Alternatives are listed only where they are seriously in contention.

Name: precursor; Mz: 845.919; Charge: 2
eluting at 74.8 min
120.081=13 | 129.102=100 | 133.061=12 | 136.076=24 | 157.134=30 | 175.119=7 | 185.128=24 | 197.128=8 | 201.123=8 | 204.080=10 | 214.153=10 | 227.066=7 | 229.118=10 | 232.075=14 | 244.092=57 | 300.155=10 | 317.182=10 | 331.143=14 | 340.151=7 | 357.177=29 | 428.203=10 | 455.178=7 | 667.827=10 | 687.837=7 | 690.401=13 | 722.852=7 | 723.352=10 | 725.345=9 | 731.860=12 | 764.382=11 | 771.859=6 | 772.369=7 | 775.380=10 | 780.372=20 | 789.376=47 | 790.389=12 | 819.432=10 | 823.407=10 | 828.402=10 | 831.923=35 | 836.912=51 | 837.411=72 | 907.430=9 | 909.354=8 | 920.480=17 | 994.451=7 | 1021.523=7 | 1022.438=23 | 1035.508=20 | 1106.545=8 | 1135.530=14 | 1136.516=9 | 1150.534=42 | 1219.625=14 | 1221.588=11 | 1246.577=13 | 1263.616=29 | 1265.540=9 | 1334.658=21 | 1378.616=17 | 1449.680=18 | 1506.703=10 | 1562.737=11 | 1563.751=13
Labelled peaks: no ion series assigned
Best candidate: none found
Measured neutral mass: 1689.823 Da

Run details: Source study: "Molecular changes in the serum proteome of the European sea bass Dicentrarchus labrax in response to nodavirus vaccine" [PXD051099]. Sample source (organism): Dicentrarchus labrax. Peptides were generated by digestion with trypsin. The mass spectrometer used for acquisition was Orbitrap Exploris 480.